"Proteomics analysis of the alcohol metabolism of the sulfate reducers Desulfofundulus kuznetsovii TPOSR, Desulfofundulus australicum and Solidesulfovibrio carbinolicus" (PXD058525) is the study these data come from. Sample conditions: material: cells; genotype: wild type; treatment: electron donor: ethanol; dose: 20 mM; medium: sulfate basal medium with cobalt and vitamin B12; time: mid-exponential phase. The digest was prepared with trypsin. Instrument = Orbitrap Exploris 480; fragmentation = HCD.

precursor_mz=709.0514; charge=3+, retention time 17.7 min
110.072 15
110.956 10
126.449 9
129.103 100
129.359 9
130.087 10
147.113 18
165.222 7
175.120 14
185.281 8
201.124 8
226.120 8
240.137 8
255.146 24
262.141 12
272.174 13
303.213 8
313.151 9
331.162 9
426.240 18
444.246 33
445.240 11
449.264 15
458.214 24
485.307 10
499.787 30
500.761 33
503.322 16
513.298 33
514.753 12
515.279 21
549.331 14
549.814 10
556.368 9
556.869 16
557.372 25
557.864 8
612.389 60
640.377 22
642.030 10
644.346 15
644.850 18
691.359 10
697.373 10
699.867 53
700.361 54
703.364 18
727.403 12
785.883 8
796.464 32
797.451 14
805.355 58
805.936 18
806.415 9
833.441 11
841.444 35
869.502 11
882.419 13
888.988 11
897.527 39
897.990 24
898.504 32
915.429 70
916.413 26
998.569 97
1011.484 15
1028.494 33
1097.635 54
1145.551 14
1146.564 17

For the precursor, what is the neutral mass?
Computed: 2124.132 Da. Method: (m/z − 1.00728) × 3.

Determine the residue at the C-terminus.
Lysine, K.

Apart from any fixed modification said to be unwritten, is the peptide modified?
The answer is no.

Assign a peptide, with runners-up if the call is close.
1. SDKLANGDNIVTTGVHKLDK	99%

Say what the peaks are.
129.103 [y1-18] | 998.569 [y9] | 915.429 [b9] | 1097.635 [y10] | 897.527 [y8] | 841.444 [y16(2+)] | 1028.494 [b10] | 444.246 [b4] | 796.464 [y7] | 499.787 [y9(2+)] | 897.990 [y17(2+)] | 458.214 [b9(2+)] | 640.377 [y5] | 515.279 [b5] | 703.364 [precursor-17(3+)] | 426.240 [b4-18] | 147.113 [y1] | 805.936 [y15(2+)] | 503.322 [y4] | 110.072 [Imm-H] | 1011.484 [b10-17] | 449.264 [y8(2+)] | 262.141 [y2] | 514.753 [b10(2+)] | 888.988 [y17-18(2+)] | 485.307 [y4-18] | 130.087 [y1-17] | 331.162 [b3] | 313.151 [b3-18] | 201.124 [int(VT)]

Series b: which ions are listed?
b3, b4, b5, b9 and b10.

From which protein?
Efflux RND transporter periplasmic adaptor subunit (C3Y92_16865, A0A4P6HQ36, Solidesulfovibrio carbinolicus), residues 342 to 361.

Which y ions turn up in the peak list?
y1, y2, y4, y5, y7, y8, y9, y10, y15, y16 and y17.